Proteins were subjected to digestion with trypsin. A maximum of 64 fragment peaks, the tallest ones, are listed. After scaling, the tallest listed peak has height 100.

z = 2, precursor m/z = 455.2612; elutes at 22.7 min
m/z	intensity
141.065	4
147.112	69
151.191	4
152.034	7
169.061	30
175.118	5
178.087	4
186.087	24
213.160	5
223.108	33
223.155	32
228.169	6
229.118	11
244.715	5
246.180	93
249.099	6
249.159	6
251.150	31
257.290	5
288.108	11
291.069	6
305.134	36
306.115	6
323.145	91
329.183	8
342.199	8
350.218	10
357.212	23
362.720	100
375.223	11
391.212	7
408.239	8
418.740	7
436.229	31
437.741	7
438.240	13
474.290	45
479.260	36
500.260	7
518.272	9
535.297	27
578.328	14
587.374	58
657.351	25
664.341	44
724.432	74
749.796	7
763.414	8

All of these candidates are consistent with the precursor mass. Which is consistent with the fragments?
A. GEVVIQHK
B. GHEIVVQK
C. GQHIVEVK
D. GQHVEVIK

C, i.e. GQHIVEVK. Matched b and y ions stand at 2 for A, 2 for B, 13 for C and 7 for D.

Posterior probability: 99%
Fragment assignments: {"147.112": "y1", "169.061": "b2-NH3", "186.087": "b2", "213.160": "internal IV", "223.155": "internal HI-CO", "228.169": "y2-H2O", "229.118": "internal VE", "246.180": "y2", "251.150": "internal HI", "305.134": "b3-H2O", "306.115": "b3-NH3", "323.145": "b3", "342.199": "internal IVE", "350.218": "internal HIV", "357.212": "y3-H2O", "362.720": "y6++", "375.223": "y3", "436.229": "b4", "474.290": "y4", "479.260": "internal HIVE", "518.272": "b5-NH3", "535.297": "b5", "587.374": "y5", "664.341": "b6", "724.432": "y6", "763.414": "b7"}